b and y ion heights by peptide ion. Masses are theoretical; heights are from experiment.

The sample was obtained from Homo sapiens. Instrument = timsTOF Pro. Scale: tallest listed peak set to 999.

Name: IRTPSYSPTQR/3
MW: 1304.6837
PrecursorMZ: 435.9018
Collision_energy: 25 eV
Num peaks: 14
278.166 999 b5++
303.178 445 y2
371.240 445 b3
403.214 505 b7++
404.225 652 y3
419.706 366 y7++
468.233 524 y8++
501.278 749 y4
502.264 341 b9++
555.325 439 b5
588.310 408 y5
718.388 219 b6
751.373 262 y6
838.405 274 y7

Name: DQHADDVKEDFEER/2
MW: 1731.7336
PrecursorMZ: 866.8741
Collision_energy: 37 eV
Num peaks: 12
304.162 513 y2
381.152 999 b3
452.189 504 b4
567.216 460 b5
580.273 573 y4
682.243 426 b6
695.299 78 y5
781.311 469 b7
824.342 408 y6
952.437 547 y7
1153.476 608 b10
1281.559 739 y10

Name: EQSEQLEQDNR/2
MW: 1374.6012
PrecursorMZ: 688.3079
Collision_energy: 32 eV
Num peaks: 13
258.108 999 b2
289.162 765 y2
345.140 306 b3
404.189 909 y3
474.183 450 b4
532.247 666 y4
602.242 513 b5
661.290 612 y5
774.374 630 y6
902.433 675 y7
1031.475 522 y8
1118.507 270 y9
1201.497 189 b10

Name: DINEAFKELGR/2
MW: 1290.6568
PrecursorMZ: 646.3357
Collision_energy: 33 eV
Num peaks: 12
343.161 566 b3
345.224 733 y3
472.204 575 b4
474.267 716 y4
543.241 508 b5
602.362 982 y5
749.430 999 y6
818.404 516 b7
820.468 916 y7
949.510 366 y8
1063.553 216 y9
1117.552 500 b10